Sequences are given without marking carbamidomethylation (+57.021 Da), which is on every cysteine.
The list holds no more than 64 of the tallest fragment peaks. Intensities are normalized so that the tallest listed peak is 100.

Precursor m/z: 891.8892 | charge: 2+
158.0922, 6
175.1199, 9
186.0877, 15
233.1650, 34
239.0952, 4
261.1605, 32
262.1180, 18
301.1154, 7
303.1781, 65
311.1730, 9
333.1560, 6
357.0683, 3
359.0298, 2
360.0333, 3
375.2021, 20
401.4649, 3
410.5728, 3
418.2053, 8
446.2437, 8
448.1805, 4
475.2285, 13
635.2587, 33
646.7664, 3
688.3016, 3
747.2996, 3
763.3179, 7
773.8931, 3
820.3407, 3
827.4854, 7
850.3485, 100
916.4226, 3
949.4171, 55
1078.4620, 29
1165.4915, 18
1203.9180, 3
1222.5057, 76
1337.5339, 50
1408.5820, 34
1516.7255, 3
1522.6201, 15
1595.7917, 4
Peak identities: y1 +R at 175.12; y3 +GA at 303.18; y4 +N[Deamidated] at 418.21; y5 +G at 475.23; y6 +C at 635.26; y7 +Q at 763.32; y8 +S at 850.35; y9 +V at 949.42; y10 +E at 1078.46; y11 +S at 1165.49; y12 +G at 1222.51; y13 +D at 1337.53; y14 +A at 1408.58; y15 +N at 1522.62; b2 +IF at 261.16; b3 +N at 375.20; b4 +A at 446.24; y1-NH3 at 158.09; b7-NH3 at 688.30; a2 at 233.17; NA internal at 186.09; FN internal at 262.12; NAD internal at 301.12; FNA internal at 333.16; FNAD internal at 448.18
Interpretation: IFNADGSEVSQCGN[Deamidated]GAR
Estimated confidence: near certain
Formula: C71H111N23O29S
Calculated monoisotopic mass: 1781.7639 Da
Error: -0.0 ppm
Bonds covered: 14 of 16
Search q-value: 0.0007
From protein: Diaminopimelate epimerase (dapF, A0ABD0BR43)
Organism: Enterobacter cloacae
Neutral mass: 1781.764 Da

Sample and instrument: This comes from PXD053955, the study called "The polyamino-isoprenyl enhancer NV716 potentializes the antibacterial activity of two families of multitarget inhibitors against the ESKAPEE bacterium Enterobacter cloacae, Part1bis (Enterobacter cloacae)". Sample source (organism): Enterobacter cloacae. Recorded for this sample: strain: ATCC 23355; material: cell lysate; extract: streptavidin enrichment of click-labelled proteins. The proteins were cleaved with trypsin. The spectra were recorded on Q Exactive Plus. Fragments with a clear isotope pattern were recalculated as singly charged ions.